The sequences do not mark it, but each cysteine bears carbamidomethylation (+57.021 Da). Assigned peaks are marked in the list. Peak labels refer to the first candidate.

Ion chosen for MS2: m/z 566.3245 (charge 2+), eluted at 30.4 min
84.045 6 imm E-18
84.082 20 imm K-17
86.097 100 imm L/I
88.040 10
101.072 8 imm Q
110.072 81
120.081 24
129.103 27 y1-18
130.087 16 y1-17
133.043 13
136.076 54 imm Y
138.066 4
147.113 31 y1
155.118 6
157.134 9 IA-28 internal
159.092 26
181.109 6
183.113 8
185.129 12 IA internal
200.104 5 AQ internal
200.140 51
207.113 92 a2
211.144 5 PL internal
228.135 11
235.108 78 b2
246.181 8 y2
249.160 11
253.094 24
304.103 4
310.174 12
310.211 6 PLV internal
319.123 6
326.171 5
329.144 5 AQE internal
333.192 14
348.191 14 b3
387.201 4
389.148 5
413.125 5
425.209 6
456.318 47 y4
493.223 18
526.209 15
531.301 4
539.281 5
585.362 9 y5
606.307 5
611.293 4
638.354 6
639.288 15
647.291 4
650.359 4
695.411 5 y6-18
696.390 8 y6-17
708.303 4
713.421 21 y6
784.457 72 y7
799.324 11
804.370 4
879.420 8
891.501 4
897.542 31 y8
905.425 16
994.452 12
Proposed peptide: AYIAQEPLVK
How sure: firm, 99%
Mods: none; Elemental formula: C53H86N12O15; Precursor error: +0.8 ppm; Matched intensity: 59%; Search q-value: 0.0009; Order taken from the database: A1-Y2, P7-L8

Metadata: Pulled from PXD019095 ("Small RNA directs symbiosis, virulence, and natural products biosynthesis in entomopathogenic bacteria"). The biological source of the sample is Photorhabdus laumondii. Proteins were cut into peptides with trypsin. Instrument of acquisition: Q Exactive.